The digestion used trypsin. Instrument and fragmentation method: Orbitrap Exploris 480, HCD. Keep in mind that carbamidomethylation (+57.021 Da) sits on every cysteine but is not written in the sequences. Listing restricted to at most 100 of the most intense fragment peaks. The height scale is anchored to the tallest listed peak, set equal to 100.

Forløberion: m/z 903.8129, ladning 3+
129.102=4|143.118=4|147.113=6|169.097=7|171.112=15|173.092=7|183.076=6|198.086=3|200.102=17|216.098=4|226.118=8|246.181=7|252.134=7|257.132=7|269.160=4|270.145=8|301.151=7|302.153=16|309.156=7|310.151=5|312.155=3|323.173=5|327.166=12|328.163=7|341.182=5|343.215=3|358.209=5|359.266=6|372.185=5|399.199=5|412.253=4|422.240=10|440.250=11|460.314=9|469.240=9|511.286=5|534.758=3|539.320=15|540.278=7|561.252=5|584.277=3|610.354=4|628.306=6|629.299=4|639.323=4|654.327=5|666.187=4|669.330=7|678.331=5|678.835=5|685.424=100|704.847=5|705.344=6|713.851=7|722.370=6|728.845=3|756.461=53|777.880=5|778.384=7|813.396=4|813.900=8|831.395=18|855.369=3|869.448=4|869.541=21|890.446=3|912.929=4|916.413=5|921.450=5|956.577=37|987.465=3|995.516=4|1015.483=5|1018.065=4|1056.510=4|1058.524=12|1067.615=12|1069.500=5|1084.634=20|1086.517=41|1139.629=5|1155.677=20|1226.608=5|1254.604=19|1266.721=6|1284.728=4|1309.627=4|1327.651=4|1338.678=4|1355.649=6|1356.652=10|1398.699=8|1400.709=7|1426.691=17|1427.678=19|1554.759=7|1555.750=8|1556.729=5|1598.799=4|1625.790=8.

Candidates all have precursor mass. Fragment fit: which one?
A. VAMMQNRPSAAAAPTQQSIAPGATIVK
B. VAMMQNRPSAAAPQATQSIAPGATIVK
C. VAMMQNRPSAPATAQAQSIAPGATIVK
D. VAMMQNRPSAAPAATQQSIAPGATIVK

The answer is C.

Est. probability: 99%
Interpreted peaks:
* 685.424 = y7
* 756.461 = y8
* 1086.517 = b10
* 956.577 = y10
* 869.541 = y9
* 1084.634 = y11
* 1155.677 = y12
* 1254.604 = b12
* 831.395 = b7
* 1426.691 = b14
* 200.102 = int(AQ)
* 302.153 = b3
* 539.320 = int(PGATIV)
* 171.112 = b2
* 1058.524 = a10
* 1067.615 = y11-NH3
* 327.166 = int(SAPA)
* 440.250 = int(PGATI)
* 1356.652 = b13 M+1
* 460.314 = y4
* 469.240 = int(PATAQ)
* 1398.699 = a14
* 1555.750 = b15 M+1
* 1625.790 = b16
* 270.145 = int(PAT)
* 226.118 = int(APG)
* 813.900 = b16++ M+1
* 669.330 = b13-H2O++
* 328.163 = int(QAQ)
* 169.097 = int(AP)
* 1554.759 = b15
* 778.384 = b15++ M+1
* 713.851 = b14++
* 173.092 = int(AT)
* 301.151 = int(TAQ)
* 246.181 = y2
* 540.278 = int(PATAQA)
* 252.134 = int(PAT-H2O)
* 1355.649 = b13
* 147.113 = y1
* 359.266 = y3
* 705.344 = b14-NH3++
* 704.847 = b14-H2O++
* 678.835 = b13++ M+1
* 777.880 = b15++
* 372.185 = int(ATAQ)
* 399.199 = int(AQAQ)
* 341.182 = int(APAT)
* 1226.608 = a12
* 1015.483 = b9
* 561.252 = b5
* 1069.500 = b10-NH3
* 678.331 = b13++
* 1327.651 = a13
* 813.396 = b16++
* 129.102 = y1-H2O
* 216.098 = int(QS)
* 1018.065 = y21++
* 143.118 = a2
* 343.215 = y7++
* 534.758 = b10-H2O++
* 198.086 = int(QS-H2O)